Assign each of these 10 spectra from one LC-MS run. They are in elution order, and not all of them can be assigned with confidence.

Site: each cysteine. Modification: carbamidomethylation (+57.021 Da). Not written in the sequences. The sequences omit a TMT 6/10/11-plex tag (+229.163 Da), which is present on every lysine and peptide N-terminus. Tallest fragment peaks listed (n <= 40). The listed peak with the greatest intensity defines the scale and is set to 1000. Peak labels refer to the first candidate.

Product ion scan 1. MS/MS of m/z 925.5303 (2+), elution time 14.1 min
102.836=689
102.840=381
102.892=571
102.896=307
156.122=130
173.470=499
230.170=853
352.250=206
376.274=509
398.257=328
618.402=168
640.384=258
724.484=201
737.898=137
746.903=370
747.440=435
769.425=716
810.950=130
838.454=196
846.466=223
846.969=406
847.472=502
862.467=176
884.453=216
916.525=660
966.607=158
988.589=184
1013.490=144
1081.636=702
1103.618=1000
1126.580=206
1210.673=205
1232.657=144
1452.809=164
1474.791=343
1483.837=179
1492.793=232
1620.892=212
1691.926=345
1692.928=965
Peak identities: y1 376.274, y3 640.384, y4 769.425, y5 884.453, y6 1013.490, y7 1126.580, y8 1483.837, b2 724.484, b4 966.607, b5 1081.636, b6 1210.673, b8 1474.791, b8²⁺ 737.898, prec-H2O²⁺ 916.525, whole tag 230.170
Top hit: HKIEDELEK with a sodium ion in place of a proton (+21.982 Da) (unlocalised) (good, 90%)
Protein match: 14-3-3 domain-containing protein (CTHT_0054160, G0SBN0) | Taxon: Chaetomium thermophilum

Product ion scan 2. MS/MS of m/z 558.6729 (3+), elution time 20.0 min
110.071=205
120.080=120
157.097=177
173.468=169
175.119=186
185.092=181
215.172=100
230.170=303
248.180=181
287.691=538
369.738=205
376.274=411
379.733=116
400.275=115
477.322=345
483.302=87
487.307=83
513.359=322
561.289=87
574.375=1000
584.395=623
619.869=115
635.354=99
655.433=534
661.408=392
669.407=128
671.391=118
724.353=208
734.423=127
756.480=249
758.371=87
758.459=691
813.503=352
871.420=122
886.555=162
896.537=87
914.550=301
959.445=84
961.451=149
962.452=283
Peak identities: y1 376.274, y2 477.322, y3 574.375, y3²⁺ 287.691, y4 661.408, y5 758.459, y5²⁺ 379.733, b2 400.275, b3 513.359, b4 584.395, b5 655.433, b6 756.480, b7 813.503, b8 914.550, b8-H2O 896.537, a8 886.555, internal PS-CO 157.097, internal PS 185.092, whole tag 230.170
Top hit: GLLAATGTPSPTK selected as M+2 (firm, 99%)
Modifications: only the fixed ones | Protein match: Nucleoporin NUP159 (NUP159, G0SBS8) | Taxon: Chaetomium thermophilum | Stretches of unproven order: G1-L2

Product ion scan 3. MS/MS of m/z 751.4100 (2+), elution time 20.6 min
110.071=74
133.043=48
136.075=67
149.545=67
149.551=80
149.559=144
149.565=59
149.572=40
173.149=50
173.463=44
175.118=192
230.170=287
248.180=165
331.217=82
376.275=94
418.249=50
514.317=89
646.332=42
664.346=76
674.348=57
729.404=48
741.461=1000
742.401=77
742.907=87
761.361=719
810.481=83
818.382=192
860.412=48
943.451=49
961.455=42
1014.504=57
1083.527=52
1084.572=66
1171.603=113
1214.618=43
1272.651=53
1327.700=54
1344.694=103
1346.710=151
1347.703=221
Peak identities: y1 175.118, y7 741.461, y12 1084.572, y13 1171.603, b1 331.217, b2 418.249, b6 646.332, b7 761.361, b8 818.382, b10 1014.504, b12 1214.618, b13 1327.700, b11-H2O 1083.527, prec-H2O²⁺ 742.401, whole tag 230.170, prec-H2O²⁺+i 742.907
Top hit: TSGGGGN(deam)GPVSLLR (firm, 99%)
Modifications: deamidation on N7 | Precursor error: -3.0 ppm | Protein match: non-specific serine/threonine protein kinase (CTHT_0041130, G0SA62) | Taxon: Chaetomium thermophilum | Stretches of unproven order: P9-V10, S11-L12

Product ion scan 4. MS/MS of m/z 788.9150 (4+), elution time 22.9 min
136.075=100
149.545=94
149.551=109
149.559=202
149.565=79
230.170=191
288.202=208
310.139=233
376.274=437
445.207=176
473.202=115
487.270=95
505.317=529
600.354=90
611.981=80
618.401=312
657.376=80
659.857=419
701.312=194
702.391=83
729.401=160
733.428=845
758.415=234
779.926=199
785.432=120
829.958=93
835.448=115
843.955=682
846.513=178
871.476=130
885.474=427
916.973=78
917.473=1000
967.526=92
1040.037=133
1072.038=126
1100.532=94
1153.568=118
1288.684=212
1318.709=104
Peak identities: y1 376.274, y2 505.317, y3 618.401, y4 733.428, y5 846.513, y9 1318.709, y9²⁺ 659.857, b2 487.270, b3 600.354, b4 657.376, b5 785.432, b8 1100.532, b9²⁺ 729.401, b10²⁺ 779.926, b11²⁺ 843.955, b12²⁺ 917.473, b15²⁺ 1072.038, b16²⁺ 1153.568, b11-NH3²⁺ 835.448, internal PPD 310.139, internal PPDY 473.202, internal PPDYID 701.312, Y immonium 136.075, whole tag 230.170
Top hit: EQLGQAEDKTQM(ox)PPDYIDLEK selected as M+1 (firm, 99%)
Modifications: oxidation on M12 | Protein match: Putative golgi vesicle protein (CTHT_0032960, G0S5H3) | Taxon: Chaetomium thermophilum | Stretches of unproven order: E1-Q2, A6-D8, P13-D15

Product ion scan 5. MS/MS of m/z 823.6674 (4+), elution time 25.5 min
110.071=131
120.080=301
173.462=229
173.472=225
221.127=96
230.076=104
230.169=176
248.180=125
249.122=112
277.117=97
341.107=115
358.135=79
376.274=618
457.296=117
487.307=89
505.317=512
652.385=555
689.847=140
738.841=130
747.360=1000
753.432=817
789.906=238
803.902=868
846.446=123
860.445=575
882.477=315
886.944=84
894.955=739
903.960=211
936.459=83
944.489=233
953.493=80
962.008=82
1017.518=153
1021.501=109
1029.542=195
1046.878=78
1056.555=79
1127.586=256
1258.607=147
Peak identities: y1 376.274, y2 505.317, y3 652.385, y4 753.432, y5 882.477, y6 1029.542, y8 1258.607, b2 457.296, b7 1056.555, b8 1127.586, b10²⁺ 689.847, b11²⁺ 747.360, b12²⁺ 803.902, b13²⁺ 860.445, b14²⁺ 903.960, b15²⁺ 953.493, b16²⁺ 1017.518, y2-H2O 487.307, b11-NH3²⁺ 738.841, b14-H2O²⁺ 894.955, b15-H2O²⁺ 944.489, internal TF-CO 221.127, internal ND 230.076, internal TF 249.122, internal FE 277.117, internal ENN 358.135, H immonium 110.071, F immonium 120.080, whole tag 230.169
Top hit: QVIEENNAHNDLISVQNN(deam)FETFEK (tentative, 55%) or QVIEENNAHNDLISVQN(deam)NFETFEK (speculative, 35%)
Protein match: PH domain-containing protein (CTHT_0043960, G0S8Z2) | Taxon: Chaetomium thermophilum

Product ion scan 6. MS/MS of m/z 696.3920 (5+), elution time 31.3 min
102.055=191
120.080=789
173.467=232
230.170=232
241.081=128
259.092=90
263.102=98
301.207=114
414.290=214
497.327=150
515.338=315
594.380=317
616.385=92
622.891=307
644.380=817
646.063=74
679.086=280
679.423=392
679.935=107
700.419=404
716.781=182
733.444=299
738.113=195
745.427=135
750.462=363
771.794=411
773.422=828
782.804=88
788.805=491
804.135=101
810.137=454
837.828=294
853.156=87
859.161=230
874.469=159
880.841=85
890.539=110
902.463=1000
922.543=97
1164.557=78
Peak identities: y4 733.444, y6²⁺ 594.380, y7²⁺ 622.891, y12²⁺ 922.543, y14³⁺ 700.419, y15³⁺ 738.113, y16³⁺ 771.794, y17³⁺ 810.137, y18³⁺ 859.161, b1 301.207, b2 414.290, b3 515.338, b4 644.380, b5 773.422, b6 902.463, b8 1164.557, y12-CH4SO²⁺ 890.539, b3-H2O 497.327, a4 616.385, a5 745.427, a6 874.469, internal EE-H2O 241.081, internal EE 259.092, internal FD 263.102, E immonium 102.055, F immonium 120.080, whole tag 230.170
Top hit: ALTEEEFDTLVRPELM(ox)IGPKPYKP selected as M+1 (firm, 99%)
Modifications: oxidation on M16 | Protein match: fumarate hydratase (CTHT_0012530, G0S168) | Taxon: Chaetomium thermophilum | Stretches of unproven order: V11-R12, P13-I17, P19-K20, P21-P24

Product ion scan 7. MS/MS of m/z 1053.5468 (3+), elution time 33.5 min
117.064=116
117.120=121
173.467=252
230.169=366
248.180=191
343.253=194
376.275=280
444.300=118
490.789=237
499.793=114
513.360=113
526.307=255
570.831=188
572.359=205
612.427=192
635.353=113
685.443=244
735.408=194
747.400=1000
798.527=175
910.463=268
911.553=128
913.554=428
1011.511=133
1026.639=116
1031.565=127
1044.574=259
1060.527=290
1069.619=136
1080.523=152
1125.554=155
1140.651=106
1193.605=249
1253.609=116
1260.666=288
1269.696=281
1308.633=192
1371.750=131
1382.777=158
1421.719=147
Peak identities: y1 376.275, y4 747.400, y5 910.463, y6 1011.511, y7 1125.554, y8 1253.609, b1 343.253, b3 513.360, b4 612.427, b8 911.553, b10 1069.619, b11 1140.651, b12 1269.696, b13 1382.777, whole tag 230.169
Top hit: IAVVGGGQSAAEIFM(ox)NLQNTYPNCK selected as M+2 (firm, 98%)
Modifications: oxidation on M15 | Protein match: L-ornithine N(5)-monooxygenase [NAD(P)H] (CTHT_0021170, G0S8B7) | Taxon: Chaetomium thermophilum | Stretches of unproven order: A2-V3, G5-Q8, S9-A10, F14-L17, P22-C24

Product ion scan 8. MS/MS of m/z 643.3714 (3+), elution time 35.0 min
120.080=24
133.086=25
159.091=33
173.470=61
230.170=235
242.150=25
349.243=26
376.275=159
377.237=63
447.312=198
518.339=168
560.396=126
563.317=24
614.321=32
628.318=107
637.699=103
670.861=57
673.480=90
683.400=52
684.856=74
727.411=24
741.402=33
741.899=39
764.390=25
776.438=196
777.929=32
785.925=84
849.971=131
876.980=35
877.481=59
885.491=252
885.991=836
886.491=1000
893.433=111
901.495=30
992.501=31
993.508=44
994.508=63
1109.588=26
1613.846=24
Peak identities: -
Top hit: none found

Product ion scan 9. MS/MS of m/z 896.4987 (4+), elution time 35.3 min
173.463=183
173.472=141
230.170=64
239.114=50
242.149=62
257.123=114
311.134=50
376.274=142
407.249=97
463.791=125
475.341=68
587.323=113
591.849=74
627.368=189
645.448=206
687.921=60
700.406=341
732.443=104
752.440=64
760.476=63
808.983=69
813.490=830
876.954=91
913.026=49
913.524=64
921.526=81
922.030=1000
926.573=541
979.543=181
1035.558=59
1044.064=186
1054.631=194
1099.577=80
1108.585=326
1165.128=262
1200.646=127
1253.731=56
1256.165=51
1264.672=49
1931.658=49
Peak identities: y1 376.274, y2 475.341, y4 645.448, y5 760.476, y8²⁺ 687.921, y9²⁺ 752.440, y10²⁺ 808.983, y12²⁺ 922.030, y13²⁺ 979.543, y14²⁺ 1044.064, y15²⁺ 1108.585, y16²⁺ 1165.128, y17²⁺ 1200.646, y18²⁺ 1264.672, b3 587.323, b4 700.406, b5 813.490, b6 926.573, b7 1054.631, b9 1253.731, y12-H2O²⁺ 913.026, y12-NH3²⁺ 913.524, y14-NH3²⁺ 1035.558, y15-H2O²⁺ 1099.577, y18-NH3²⁺ 1256.165, internal IQ 242.149, internal QQ 257.123, whole tag 230.170
Top hit: DIELLIQQAIEEDPELEKQEDGLVK selected as M+1 (firm, 99%)
Modifications: only the fixed ones | Protein match: Putative microtubule binding protein (CTHT_0022150, G0S410) | Taxon: Chaetomium thermophilum | Stretches of unproven order: D1-E3, P14-E15, K18-E20, G22-L23

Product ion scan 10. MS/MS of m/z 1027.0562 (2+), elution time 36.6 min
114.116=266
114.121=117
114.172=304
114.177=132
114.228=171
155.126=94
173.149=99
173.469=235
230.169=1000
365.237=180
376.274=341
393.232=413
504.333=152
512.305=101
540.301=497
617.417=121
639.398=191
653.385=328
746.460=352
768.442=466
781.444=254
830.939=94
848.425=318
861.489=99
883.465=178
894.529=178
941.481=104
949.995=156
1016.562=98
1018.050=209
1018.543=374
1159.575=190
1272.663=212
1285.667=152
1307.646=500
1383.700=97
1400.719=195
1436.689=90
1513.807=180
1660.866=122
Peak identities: y1 376.274, y2 504.333, y3 617.417, y4 746.460, y5 883.465, y7 1159.575, y8 1272.663, y9 1400.719, y10 1513.807, y11 1660.866, y11²⁺ 830.939, b1 393.232, b2 540.301, b3 653.385, b4 781.444, b5 894.529, b8 1307.646, b9 1436.689, y9-NH3 1383.700, a1 365.237, a2 512.305, prec-H2O²⁺ 1018.050, prec-NH3²⁺ 1018.543, whole tag 230.169
Top hit: YFIQLFEDELQK plus a sodium ion in place of a proton (+21.982 Da), site not determined (good, 90%)
Protein match: Tyrosinase copper-binding domain-containing protein (CTHT_0018720, G0S2W4) | Taxon: Chaetomium thermophilum

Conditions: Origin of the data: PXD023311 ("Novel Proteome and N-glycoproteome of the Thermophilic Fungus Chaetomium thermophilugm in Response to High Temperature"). The sample was sourced from Thermochaetoides thermophila. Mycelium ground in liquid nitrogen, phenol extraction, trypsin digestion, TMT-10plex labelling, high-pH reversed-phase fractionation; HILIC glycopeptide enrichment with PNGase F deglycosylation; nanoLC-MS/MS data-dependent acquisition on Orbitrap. Experimental condition: strain: CGMCC 3.17990; material: mycelium; medium: CCM medium; time: 3 days growth; temperature: 30, 50 and 55 °C mixed in one TMT set; fraction: 7. Protease used: trypsin. Spectra were acquired by HCD fragmentation; the instrument was Q Exactive Plus.